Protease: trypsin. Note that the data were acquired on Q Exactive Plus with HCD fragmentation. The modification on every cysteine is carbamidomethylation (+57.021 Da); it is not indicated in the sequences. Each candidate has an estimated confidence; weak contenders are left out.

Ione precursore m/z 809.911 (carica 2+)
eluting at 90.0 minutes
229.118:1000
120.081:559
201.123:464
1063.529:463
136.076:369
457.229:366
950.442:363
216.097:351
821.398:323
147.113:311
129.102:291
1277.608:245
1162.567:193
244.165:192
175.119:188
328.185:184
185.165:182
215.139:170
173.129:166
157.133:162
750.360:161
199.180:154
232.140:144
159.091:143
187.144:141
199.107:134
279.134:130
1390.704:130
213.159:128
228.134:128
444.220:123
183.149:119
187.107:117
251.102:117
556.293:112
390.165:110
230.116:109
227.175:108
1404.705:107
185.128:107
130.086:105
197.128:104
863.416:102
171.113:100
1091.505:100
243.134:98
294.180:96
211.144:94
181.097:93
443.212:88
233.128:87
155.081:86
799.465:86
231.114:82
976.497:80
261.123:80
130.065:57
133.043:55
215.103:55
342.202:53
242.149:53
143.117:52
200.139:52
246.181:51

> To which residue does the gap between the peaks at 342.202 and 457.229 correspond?
The gap comes to 115.027. The residue that fits is aspartate (D), residue mass 115.027.

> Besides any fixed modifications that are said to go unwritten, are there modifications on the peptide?
No reportable modification.

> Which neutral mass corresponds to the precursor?
1617.807 Da = 2 × (m/z − 1.00728).

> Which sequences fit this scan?
VEIDVLEACTGWVK
P(correct): 99%

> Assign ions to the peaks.
129.10 → y1-18
130.09 → y1-17
133.04 → imm C(cam)
147.11 → y1
159.09 → imm W
201.12 → a2
229.12 → b2
246.18 → y2
328.19 → int(IDV)
342.20 → b3
444.22 → int(TGWV)
457.23 → b4
556.29 → b5
750.36 → y6
821.40 → y7
950.44 → y8
1063.53 → y9
1277.61 → y11
1390.70 → y12